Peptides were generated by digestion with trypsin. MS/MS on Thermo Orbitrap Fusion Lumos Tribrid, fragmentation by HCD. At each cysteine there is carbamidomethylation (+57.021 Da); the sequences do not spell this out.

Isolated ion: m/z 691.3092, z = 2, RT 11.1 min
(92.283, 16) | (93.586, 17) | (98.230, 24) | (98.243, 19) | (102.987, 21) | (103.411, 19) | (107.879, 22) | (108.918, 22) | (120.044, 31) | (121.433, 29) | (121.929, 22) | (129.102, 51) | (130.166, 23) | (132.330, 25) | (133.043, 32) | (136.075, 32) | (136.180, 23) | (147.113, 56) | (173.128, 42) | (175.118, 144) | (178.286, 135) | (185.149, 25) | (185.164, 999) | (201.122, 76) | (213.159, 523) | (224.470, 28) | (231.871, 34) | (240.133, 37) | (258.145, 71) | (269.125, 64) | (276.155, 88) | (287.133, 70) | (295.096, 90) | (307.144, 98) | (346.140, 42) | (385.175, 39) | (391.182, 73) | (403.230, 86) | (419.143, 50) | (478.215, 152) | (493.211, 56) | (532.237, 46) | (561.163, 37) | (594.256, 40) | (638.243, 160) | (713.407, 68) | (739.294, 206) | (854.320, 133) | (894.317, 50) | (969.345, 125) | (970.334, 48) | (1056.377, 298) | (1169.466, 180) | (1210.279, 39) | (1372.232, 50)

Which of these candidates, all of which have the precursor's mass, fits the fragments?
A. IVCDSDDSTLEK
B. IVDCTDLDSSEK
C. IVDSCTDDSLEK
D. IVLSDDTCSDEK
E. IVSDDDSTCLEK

Option D. The number of matched b and y ions is 4 for A, 4 for B, 4 for C, 11 for D and 4 for E.

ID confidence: very high, 99%
Peak identities: a2 = 185.164, b2 = 213.159, y9 = 1056.377, y6 = 739.294, y10 = 1169.466, y5 = 638.243, y4 = 478.215, y7 = 854.320, y8 = 969.345, y2 = 276.155, int. LS = 201.122, y3 = 391.182, y2-H2O = 258.145, y1 = 147.113, y1-H2O = 129.102, int. SDDT = 419.143, int. LS-CO = 173.128, C(cam) immonium = 133.043